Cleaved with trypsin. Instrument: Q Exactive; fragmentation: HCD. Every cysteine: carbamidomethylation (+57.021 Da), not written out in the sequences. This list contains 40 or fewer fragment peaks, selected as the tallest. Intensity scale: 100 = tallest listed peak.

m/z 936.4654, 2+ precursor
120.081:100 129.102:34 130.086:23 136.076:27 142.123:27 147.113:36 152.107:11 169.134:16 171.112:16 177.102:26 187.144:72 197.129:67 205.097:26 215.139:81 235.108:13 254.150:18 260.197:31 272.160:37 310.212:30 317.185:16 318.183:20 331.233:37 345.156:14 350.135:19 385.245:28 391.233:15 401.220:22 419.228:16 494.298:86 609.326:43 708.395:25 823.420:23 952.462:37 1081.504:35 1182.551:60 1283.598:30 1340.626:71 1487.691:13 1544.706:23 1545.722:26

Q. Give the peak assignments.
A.
mz,ion
147.113,y_1 +K
260.197,y_2 +L
331.233,y_3 +A
494.298,y_4 +Y
609.326,y_5 +D
708.395,y_6 +V
823.420,y_7 +D
952.462,y_8 +E
1081.504,y_9 +E
1182.551,y_10 +T
1283.598,y_11 +T
1340.626,y_12 +G
1487.691,y_13 +F
1544.706,y_14 +G
215.139,b_2 +LT
385.245,b_4 +LG
129.102,y_1-H2O
130.086,y_1-NH3
197.129,b_2-H2O
310.212,b_3-H2O
187.144,a_2
171.112,internal LG
177.102,internal GF-CO
205.097,internal GF
235.108,internal YA
254.150,internal TLG-H2O
272.160,internal TLG
318.183,internal LGF
350.135,internal DYA
419.228,internal TLGF
120.081,immonium F
136.076,immonium Y
1545.722,y_14 isotope

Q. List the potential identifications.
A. LTLGFGTTEEDVDYALK 99%

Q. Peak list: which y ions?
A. y1, y2, y3, y4, y5, y6, y7, y8, y9, y10, y11, y12, y13 and y14.

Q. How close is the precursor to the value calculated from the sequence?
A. Compared with the calculated m/z (936.4673), the error amounts to -2.0 ppm.

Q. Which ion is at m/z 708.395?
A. For m/z 708.395, the assignment is y_6: the last 6 residues (VDYALK), charge 1+.